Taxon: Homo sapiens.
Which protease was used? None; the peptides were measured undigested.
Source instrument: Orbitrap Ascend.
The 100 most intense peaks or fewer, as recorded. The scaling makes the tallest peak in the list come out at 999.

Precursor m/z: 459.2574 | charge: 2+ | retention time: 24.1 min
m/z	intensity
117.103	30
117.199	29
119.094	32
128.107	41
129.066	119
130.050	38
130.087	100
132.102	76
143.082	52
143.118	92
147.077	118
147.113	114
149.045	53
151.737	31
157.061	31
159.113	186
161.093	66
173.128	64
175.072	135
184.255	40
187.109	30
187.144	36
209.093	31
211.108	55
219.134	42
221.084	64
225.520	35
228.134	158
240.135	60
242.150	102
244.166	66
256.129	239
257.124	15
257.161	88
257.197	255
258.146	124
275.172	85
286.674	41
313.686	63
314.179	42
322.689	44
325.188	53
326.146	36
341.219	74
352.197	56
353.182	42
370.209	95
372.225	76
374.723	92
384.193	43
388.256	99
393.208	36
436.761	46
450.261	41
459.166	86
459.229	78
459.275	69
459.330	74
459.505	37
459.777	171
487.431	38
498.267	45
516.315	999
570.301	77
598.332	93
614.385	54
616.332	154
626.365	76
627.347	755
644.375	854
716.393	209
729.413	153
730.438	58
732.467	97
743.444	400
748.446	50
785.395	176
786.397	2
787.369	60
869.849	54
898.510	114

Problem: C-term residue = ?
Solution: Residue: lysine (K).

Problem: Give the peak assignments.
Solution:
129.066 internal GA
130.087 y1-NH3
147.077 a2
147.113 y1
157.061 b2-H2O
159.113 internal SV-CO
175.072 b2
187.109 internal SV
228.134 internal VQ
242.150 internal LQ
256.129 b3-H2O
257.124 internal QGA
257.161 y2-H2O
258.146 y2-NH3
275.172 y2
314.179 y6-NH3++
322.689 y6++
370.209 internal QGAL
372.225 y7++
384.193 b4-H2O
388.256 y3
516.315 y5
627.347 y6-NH3
644.375 y6
743.444 y7

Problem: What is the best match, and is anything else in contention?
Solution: SSVQGALQK
Certainty: confident, 99%

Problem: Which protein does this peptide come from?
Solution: Iron-sulfur cluster assembly factor IBA57, mitochondrial (IBA57, Q5T440), residues 130 to 138.

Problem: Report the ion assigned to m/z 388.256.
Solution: The signal at m/z 388.256 corresponds to y3, namely the last 3 residues (LQK), charge 1+.